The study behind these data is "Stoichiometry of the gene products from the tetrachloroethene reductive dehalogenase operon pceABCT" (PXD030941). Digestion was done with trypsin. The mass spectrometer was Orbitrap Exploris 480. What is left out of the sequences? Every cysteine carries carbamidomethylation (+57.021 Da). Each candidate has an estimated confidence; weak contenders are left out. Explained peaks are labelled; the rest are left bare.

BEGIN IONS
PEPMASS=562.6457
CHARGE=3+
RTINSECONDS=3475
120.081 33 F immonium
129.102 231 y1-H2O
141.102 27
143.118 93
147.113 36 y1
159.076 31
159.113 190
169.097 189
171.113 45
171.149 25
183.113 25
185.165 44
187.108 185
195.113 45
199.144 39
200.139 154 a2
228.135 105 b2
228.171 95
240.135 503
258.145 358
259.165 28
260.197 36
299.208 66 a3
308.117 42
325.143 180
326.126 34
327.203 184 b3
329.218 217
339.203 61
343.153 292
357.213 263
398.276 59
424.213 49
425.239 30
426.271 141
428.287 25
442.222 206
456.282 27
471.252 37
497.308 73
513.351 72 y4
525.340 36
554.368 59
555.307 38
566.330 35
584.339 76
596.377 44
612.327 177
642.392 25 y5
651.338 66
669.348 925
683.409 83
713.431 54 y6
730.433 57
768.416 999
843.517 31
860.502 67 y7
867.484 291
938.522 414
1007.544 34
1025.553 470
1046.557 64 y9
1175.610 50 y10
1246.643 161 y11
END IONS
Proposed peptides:
#1 NIVIAEGEFAEPIRK (confidence 99%)
Mods: none
Calculated monoisotopic mass: 1684.9148 Da
Mass error: +0.3 ppm
Intensity explained: 15%
Bonds covered: 10 of 14
Neutral mass: 1684.915 Da
Cleavage: one end was not made by the enzyme